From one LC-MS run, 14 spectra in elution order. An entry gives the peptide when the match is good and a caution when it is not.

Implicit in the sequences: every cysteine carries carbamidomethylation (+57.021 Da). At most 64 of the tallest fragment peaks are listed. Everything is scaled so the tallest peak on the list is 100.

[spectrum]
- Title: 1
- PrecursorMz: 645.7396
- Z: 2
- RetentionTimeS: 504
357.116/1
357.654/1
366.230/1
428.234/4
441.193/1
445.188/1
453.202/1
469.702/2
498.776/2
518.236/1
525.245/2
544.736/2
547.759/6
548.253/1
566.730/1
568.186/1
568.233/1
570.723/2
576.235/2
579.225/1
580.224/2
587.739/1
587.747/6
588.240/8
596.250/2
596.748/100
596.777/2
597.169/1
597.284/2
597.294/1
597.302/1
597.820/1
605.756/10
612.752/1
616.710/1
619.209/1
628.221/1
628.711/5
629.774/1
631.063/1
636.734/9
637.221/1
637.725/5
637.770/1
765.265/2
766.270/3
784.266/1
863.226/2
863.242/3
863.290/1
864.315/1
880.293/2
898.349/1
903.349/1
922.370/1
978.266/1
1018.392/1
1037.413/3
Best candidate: RRDS[+79.9663]YY[+79.9663]DR
How sure: low
Alternatives: RRDS[+79.9663]Y[+79.9663]YDR - low
Peak identities for the leading candidate: 428.234 [b3] | 596.748 [precursor-98^2+] | 636.734 [precursor-18^2+] | 637.221 [precursor-17^2+] | 765.265 [y5-98] | 863.242 [y5] | 880.293 [y6-98] | 903.349 [b6-98] | 978.266 [y6] | 1018.392 [b7-98]

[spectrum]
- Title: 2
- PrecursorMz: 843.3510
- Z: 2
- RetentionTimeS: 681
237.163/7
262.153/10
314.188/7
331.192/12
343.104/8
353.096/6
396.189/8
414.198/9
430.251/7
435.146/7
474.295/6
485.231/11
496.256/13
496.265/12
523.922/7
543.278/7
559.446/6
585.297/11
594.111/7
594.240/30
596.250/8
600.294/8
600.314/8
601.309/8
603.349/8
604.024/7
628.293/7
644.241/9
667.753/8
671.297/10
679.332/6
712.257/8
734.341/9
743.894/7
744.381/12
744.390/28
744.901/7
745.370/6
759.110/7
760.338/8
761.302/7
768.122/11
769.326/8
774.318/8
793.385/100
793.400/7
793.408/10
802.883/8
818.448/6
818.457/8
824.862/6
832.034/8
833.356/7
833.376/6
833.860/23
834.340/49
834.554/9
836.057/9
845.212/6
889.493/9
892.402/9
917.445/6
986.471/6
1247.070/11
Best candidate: EANVY[+79.9663]HASTANGESR
How sure: medium
Alternatives: EANVYHAS[+79.9663]TANGESR - very low
Peak identities for the leading candidate: 262.153 [y2] | 396.189 [b4-18] | 414.198 [b4] | 734.341 [y7] | 834.340 [precursor-18^2+] | 892.402 [y9]

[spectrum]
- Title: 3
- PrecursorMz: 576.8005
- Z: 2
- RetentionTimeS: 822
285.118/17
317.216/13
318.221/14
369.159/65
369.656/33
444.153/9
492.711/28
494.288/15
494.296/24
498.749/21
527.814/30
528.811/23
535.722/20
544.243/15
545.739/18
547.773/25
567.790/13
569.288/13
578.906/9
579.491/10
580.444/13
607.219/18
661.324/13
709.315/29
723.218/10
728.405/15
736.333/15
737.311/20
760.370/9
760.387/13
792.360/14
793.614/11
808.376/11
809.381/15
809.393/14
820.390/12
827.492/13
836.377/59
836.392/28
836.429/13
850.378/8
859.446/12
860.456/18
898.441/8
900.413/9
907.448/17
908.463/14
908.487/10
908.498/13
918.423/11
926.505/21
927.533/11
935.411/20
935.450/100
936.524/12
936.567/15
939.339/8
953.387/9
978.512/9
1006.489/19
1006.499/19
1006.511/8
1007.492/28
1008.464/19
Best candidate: RHVTY[+79.9663]VVAK
How sure: high
Alternatives: none in contention
Peak identities: 317.216 [y3] | 369.159 [b5^2+] | 444.153 [internal VTY[+79.9663]] | 494.288 [b4] | 498.749 [y8^2+] | 527.814 [precursor-98^2+] | 567.790 [precursor-18^2+] | 709.315 [a5] | 737.311 [b5] | 760.370 [y6] | 836.377 [b6] | 859.446 [y7] | 918.423 [b7-17] | 935.450 [b7] | 1006.489 [b8]

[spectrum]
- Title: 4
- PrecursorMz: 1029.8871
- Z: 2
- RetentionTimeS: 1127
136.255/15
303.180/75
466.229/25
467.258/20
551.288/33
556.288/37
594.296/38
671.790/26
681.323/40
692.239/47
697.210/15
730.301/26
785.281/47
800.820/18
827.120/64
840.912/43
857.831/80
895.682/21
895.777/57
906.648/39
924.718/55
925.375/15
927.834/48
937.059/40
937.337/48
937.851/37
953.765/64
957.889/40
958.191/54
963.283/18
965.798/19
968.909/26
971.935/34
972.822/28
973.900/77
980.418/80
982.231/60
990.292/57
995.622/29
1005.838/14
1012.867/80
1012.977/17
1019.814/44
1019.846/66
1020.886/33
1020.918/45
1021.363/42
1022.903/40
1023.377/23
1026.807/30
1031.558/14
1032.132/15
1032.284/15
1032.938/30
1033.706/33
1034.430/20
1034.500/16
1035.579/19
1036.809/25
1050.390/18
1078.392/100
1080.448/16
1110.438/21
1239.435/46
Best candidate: WCNSGSQEEGY[+79.9663]SQYQR
How sure: very low
Alternatives: WCNSGSQEEGYS[+79.9663]QYQR - very low; WCNSGS[+79.9663]QEEGYSQYQR - very low; WCNS[+79.9663]GSQEEGYSQYQR - very low
Peak identities for the leading candidate: 303.180 [y2] | 594.296 [y4] | 681.323 [y5] | 692.239 [b6] | 927.834 [y15-18^2+] | 1020.886 [precursor-18^2+] | 1021.363 [precursor-17^2+] | 1050.390 [a9] | 1078.392 [b9] | 1110.438 [y8]

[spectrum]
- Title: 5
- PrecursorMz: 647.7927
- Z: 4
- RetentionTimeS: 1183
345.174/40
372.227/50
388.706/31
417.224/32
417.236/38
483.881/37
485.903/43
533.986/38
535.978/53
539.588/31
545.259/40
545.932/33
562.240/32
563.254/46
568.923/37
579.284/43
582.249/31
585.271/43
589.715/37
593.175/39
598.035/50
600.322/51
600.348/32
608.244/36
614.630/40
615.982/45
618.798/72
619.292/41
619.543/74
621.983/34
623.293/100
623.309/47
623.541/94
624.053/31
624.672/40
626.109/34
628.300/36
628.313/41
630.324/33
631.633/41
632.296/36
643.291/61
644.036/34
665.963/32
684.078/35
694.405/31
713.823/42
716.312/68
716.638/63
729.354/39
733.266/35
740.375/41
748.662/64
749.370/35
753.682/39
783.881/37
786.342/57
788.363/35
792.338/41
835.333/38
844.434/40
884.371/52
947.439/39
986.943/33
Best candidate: SKEPHELVGSS[+79.9663]PHREAS[+79.9663]PMPGAK
How sure: medium
Alternatives: SKEPHELVGS[+79.9663]SPHREAS[+79.9663]PMPGAK - very low; S[+79.9663]KEPHELVGSSPHREAS[+79.9663]PMPGAK - very low
Peak identities for the leading candidate: 345.174 [b3] | 372.227 [y4] | 579.284 [b5] | 600.322 [y6] | 623.293 [precursor-98^4+] | 623.541 [precursor-98^4+ M+1] | 630.324 [y12-98^2+] | 643.291 [precursor-18^4+] | 713.823 [y13-98^2+] | 716.312 [y19^3+] | 740.375 [y8-98] | 748.662 [y20^3+] | 884.371 [y16^2+]

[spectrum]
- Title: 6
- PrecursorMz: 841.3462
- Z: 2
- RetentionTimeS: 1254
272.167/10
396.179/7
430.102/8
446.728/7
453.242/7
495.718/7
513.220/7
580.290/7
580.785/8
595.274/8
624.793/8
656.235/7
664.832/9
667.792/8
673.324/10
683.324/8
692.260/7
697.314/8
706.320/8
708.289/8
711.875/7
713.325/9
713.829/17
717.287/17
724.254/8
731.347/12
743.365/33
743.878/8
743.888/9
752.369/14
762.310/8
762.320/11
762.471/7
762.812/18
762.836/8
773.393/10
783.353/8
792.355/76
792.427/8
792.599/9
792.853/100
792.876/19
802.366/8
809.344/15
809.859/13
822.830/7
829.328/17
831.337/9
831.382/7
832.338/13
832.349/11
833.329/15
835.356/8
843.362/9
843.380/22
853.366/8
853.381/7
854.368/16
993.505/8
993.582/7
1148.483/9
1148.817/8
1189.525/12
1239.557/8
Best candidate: SAPAS[+79.9663]PTHPGLM[+15.9949]S[+79.9663]PR
How sure: low
Alternatives: SAPASPT[+79.9663]HPGLM[+15.9949]S[+79.9663]PR - very low
Peak identities for the leading candidate: 272.167 [y2] | 446.728 [y8-98^2+] | 495.718 [y8^2+] | 692.260 [b7] | 713.325 [y13-98^2+] | 731.347 [b8-98] | 762.310 [y13^2+] | 792.355 [precursor-98^2+] | 792.853 [precursor-98^2+ M+1] | 809.344 [precursor-64^2+] | 829.328 [b8] | 832.338 [precursor-18^2+] | 835.356 [y7-18] | 853.366 [y7] | 993.505 [y9-98]

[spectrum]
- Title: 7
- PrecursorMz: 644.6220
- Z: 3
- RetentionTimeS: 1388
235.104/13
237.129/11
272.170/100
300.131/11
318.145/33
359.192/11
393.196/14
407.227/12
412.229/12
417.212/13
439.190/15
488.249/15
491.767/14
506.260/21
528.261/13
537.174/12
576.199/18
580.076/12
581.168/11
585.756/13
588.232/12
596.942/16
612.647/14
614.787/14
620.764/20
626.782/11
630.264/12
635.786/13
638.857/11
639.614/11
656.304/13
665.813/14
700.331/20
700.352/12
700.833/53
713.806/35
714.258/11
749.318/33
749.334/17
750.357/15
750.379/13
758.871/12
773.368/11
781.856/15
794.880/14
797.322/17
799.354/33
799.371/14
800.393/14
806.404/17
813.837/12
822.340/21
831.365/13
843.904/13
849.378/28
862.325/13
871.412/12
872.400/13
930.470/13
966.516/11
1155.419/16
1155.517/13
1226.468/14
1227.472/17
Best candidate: FSTVAGESGS[+79.9663]ADTVRDPR
How sure: low
Alternatives: FSTVAGESGSADT[+79.9663]VRDPR - very low; FSTVAGES[+79.9663]GSADTVRDPR - very low
Peak identities for the leading candidate: 235.104 [b2] | 272.170 [y2] | 318.145 [b3-18] | 359.192 [internal STVA] | 417.212 [b4-18] | 488.249 [b5-18] | 506.260 [b5] | 528.261 [y10-98^2+] | 620.764 [y11^2+] | 700.331 [y14-98^2+] | 713.806 [y13^2+] | 749.318 [y14^2+] | 781.856 [b16-98^2+] | 800.393 [y16-98^2+] | 822.340 [b16-17^2+] | 843.904 [y17-98^2+] | 849.378 [y16^2+]

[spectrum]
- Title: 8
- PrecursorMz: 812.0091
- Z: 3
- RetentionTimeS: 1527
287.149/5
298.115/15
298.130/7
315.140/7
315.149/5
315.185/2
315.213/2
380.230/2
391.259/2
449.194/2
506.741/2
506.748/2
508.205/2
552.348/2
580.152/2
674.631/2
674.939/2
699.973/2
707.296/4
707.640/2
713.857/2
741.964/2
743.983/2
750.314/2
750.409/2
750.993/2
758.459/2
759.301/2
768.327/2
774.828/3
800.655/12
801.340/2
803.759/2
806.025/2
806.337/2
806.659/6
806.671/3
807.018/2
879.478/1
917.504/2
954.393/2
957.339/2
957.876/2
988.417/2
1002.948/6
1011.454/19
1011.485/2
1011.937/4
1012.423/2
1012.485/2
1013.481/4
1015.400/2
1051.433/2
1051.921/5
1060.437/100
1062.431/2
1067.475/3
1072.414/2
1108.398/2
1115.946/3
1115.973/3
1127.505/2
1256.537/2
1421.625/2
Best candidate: WQPDTEEEYEDS[+79.9663]SGNVVNKK
How sure: low
Alternatives: WQPDTEEEYEDSS[+79.9663]GNVVNKK - low
Peak identities for the leading candidate: 287.149 [a2] | 298.115 [b2-17] | 315.149 [b2] | 506.748 [y9^2+] | 674.939 [y17^3+] | 707.296 [y18^3+] | 758.459 [y7] | 774.828 [y13^2+] | 806.337 [precursor-17^3+] | 806.671 [precursor-17^3+ M+1] | 954.393 [y16^2+] | 1011.454 [y18-98^2+] | 1012.485 [y9] | 1015.400 [b8] | 1051.433 [y18-18^2+] | 1051.921 [y18-17^2+] | 1060.437 [y18^2+] | 1115.946 [y19-17^2+] | 1127.505 [y10] | 1256.537 [y11]

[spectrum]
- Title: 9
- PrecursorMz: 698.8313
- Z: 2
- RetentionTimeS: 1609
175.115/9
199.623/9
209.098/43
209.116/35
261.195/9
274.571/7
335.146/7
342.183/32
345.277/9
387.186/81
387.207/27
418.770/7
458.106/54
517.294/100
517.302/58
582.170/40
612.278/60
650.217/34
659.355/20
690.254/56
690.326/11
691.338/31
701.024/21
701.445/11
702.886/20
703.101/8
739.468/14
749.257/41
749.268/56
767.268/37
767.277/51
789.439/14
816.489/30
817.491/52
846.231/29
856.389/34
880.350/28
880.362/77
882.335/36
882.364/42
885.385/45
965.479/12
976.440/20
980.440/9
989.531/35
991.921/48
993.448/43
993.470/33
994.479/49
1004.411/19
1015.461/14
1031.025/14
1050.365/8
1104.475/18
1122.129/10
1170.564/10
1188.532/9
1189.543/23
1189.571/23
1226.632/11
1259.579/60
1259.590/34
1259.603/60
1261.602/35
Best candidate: HAEY[+79.9663]SVILQEK
How sure: high
Alternatives: none in contention
Peak identities: 387.186 [y3-17] | 517.302 [y4] | 690.326 [precursor-17^2+] | 749.268 [b6-18] | 767.277 [b6] | 816.489 [y7] | 880.362 [b7] | 993.448 [b8] | 1104.475 [b9-17] | 1170.564 [y9-18] | 1188.532 [y9] | 1259.590 [y10]

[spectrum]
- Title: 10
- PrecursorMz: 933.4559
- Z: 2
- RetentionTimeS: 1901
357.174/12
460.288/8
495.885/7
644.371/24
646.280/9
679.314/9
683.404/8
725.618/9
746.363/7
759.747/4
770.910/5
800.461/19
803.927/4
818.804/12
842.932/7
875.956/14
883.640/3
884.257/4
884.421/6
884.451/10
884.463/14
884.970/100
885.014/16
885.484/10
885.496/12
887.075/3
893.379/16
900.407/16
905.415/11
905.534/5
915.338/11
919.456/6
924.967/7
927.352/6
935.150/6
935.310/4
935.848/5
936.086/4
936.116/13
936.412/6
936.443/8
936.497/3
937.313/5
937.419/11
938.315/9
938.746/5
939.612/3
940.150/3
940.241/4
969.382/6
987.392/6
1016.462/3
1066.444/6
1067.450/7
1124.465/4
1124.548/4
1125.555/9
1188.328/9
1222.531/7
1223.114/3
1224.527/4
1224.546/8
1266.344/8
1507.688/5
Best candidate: IRLES[+79.9663]EEEGVPSTAIR
How sure: fairly high
Alternatives: none in contention
Peak identities: 460.288 [y4] | 644.371 [y6] | 679.314 [b5] | 800.461 [y8] | 884.463 [precursor-98^2+] | 1066.444 [b8] | 1067.450 [b8 M+1] | 1124.548 [b10-98] | 1222.531 [b10]

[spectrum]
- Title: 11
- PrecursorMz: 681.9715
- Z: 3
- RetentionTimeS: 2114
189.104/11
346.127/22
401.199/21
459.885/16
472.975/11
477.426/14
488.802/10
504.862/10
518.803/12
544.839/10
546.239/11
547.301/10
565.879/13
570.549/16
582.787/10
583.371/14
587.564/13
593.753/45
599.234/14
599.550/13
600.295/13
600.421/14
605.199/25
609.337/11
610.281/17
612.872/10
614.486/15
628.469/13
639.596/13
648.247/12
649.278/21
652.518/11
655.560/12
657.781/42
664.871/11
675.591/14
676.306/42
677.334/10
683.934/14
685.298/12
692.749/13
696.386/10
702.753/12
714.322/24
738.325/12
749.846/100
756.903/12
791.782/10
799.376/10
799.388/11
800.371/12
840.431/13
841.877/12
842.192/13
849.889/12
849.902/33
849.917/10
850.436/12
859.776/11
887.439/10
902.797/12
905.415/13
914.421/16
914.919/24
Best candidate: SEETVAIQPDVFSHY[+79.9663]NK
How sure: fairly high
Alternatives: none in contention
Peak identities: 346.127 [b3] | 546.239 [b5] | 593.753 [y9^2+] | 657.781 [y10^2+] | 676.306 [precursor-17^3+] | 714.322 [y11^2+] | 749.846 [y12^2+] | 799.376 [y13^2+] | 849.902 [y14^2+] | 905.415 [y15-18^2+] | 914.421 [y15^2+] | 914.919 [y15^2+ M+1]

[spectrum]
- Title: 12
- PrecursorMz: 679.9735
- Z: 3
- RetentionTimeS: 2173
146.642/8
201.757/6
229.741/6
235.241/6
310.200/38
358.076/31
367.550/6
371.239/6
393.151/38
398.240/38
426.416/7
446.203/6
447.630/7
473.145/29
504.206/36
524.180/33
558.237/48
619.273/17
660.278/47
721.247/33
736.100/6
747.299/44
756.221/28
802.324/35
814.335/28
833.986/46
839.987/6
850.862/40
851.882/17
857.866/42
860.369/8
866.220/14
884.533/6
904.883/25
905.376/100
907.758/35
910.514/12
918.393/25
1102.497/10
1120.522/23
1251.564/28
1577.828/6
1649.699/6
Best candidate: TKPSDEEMLFIYGHY[+79.9663]K
How sure: low
Alternatives: TKPSDEEMLFIY[+79.9663]GHYK - very low
Peak identities for the leading candidate: 860.369 [y6] | 904.883 [y14^2+] | 918.393 [b8] | 1120.522 [y8] | 1251.564 [y9]

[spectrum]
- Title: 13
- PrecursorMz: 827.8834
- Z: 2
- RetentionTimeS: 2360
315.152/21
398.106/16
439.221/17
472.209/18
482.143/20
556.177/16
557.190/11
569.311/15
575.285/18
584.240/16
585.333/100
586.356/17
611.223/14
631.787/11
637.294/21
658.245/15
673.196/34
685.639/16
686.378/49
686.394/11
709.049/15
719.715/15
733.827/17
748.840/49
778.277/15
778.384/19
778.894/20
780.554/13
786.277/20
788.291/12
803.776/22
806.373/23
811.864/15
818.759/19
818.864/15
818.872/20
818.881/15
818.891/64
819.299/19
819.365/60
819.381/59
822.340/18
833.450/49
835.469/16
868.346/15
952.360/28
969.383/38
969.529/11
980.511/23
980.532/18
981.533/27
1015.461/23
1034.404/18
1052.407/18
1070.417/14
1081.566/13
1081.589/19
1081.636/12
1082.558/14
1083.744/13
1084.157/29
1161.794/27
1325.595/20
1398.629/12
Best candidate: TGTAY[+79.9663]TFFTPNNIK
How sure: low
Alternatives: TGT[+79.9663]AYTFFTPNNIK - very low; T[+79.9663]GTAYTFFTPNNIK - very low
Peak identities for the leading candidate: 556.177 [b5-18] | 585.333 [y5] | 686.378 [y6] | 748.840 [y12^2+] | 778.894 [precursor-98^2+] | 818.872 [precursor-18^2+] | 819.365 [precursor-17^2+] | 833.450 [y7] | 969.383 [b8] | 980.511 [y8] | 1052.407 [b9-18] | 1070.417 [b9] | 1081.566 [y9]

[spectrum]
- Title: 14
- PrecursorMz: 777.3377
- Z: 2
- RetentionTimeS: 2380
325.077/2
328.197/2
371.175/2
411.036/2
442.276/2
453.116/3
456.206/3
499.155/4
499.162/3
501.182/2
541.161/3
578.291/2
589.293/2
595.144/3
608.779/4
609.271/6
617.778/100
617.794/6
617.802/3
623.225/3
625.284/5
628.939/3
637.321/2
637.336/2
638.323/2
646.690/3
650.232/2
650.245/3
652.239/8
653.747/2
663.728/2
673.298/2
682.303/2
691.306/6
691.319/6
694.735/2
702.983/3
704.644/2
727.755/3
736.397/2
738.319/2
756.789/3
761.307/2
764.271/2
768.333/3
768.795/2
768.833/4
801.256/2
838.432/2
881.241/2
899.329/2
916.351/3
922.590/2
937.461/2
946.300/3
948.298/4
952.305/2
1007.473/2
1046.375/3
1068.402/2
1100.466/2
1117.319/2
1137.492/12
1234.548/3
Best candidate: GDFPGTY[+79.9663]VEYIGR
How sure: fairly high
Alternatives: none in contention
Peak identities: 328.197 [y3-17] | 499.155 [internal PGTY[+79.9663]] | 608.779 [y10-18^2+] | 609.271 [y10-17^2+] | 617.778 [y10^2+] | 637.336 [y5] | 682.303 [y11-18^2+] | 691.319 [y11^2+] | 736.397 [y6] | 768.333 [precursor-18^2+] | 768.833 [precursor-17^2+] | 899.329 [b8-18] | 1046.375 [b9] | 1137.492 [y9] | 1234.548 [y10]

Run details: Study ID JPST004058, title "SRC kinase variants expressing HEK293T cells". Taxon: Homo sapiens. Conditions of this sample: strain: HEK293T; material: cell lysate; extract: TiO2 phosphopeptide enrichment. Digestion was done with trypsin.